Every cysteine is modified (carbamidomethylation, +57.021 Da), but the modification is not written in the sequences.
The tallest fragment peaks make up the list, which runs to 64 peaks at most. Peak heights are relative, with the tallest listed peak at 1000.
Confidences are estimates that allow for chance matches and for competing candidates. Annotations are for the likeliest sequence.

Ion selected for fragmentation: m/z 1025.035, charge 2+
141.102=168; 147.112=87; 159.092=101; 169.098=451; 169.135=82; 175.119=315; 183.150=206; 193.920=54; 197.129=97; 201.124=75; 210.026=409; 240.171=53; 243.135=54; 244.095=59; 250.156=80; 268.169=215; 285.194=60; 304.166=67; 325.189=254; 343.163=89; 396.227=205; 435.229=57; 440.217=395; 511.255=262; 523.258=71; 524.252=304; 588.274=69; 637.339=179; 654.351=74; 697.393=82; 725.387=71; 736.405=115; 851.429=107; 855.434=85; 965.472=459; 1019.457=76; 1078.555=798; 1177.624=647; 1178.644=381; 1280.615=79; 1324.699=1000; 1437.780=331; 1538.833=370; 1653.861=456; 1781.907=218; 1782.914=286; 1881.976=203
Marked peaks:
- 175.119: y1 +R
- 304.166: y2 +E
- 524.252: y4 +GY
- 637.339: y5 +L
- 736.405: y6 +V
- 851.429: y7 +D
- 965.472: y8 +N
- 1078.555: y9 +L
- 1177.624: y10 +V
- 1324.699: y11 +F
- 1437.780: y12 +L
- 1538.833: y13 +T
- 1653.861: y14 +D
- 1781.907: y15 +Q
- 169.098: b2 +AP
- 268.169: b3 +V
- 396.227: b4 +Q
- 511.255: b5 +D
- 725.387: b7 +TL
- 654.351: y11-NH3++
- 250.156: b3-H2O
- 855.434: b8-NH3
- 141.102: a2
- 240.171: a3
- 697.393: a7
- 169.135: int(PV-CO)
- 197.129: int(PV)
- 244.095: int(QD)
- 325.189: int(PVQ)
- 343.163: int(VQD)
- 440.217: int(PVQD)
- 1782.914: y15 isotope
Peptide matches:
* APVQDTLFVLNDVLGYER (very high, 99%)
PTMs: none | Formula: C93H145N23O29 | Monoisotopic mass: 2048.0579 Da | Matched intensity: 81% | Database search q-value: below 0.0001 | Precursor neutral mass: 2048.055 Da | Order not fixed by the main ion series: A1-P2, G15-Y16

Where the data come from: The proteins were cleaved with trypsin. MS/MS acquired on Q Exactive.